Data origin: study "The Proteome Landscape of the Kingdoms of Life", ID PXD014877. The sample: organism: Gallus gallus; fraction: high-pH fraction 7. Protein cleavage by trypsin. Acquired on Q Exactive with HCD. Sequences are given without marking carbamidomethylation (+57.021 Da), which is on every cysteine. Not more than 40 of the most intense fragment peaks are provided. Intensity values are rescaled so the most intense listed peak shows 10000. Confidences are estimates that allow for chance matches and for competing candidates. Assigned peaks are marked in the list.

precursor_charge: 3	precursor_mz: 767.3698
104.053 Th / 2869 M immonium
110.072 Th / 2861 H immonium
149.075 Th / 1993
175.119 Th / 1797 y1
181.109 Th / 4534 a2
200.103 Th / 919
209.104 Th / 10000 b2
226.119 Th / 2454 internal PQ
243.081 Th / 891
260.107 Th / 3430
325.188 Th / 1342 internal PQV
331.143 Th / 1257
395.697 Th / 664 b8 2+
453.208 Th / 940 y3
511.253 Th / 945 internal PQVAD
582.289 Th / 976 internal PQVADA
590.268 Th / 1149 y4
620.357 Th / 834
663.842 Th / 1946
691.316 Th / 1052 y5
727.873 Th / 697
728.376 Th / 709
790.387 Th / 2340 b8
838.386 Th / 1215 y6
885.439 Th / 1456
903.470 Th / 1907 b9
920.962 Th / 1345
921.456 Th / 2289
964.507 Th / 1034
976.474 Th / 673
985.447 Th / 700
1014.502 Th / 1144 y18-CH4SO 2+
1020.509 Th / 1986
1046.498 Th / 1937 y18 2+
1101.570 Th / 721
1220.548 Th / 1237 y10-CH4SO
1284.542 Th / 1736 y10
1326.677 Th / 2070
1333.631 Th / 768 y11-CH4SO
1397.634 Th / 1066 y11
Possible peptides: {"HAPQVADAILGNQM(ox)FTHYDR": "90%"}
Mods: oxidation on M14 | Theoretical neutral mass: 2299.0804 Da | Precursor error: +3.1 ppm | Intensity explained: 64% | Bonds covered: 9 of 19 | Peptide ends: one end was not made by the enzyme | Order taken from the database: H1-A2, P3-A8, G11-M14, Y18-D19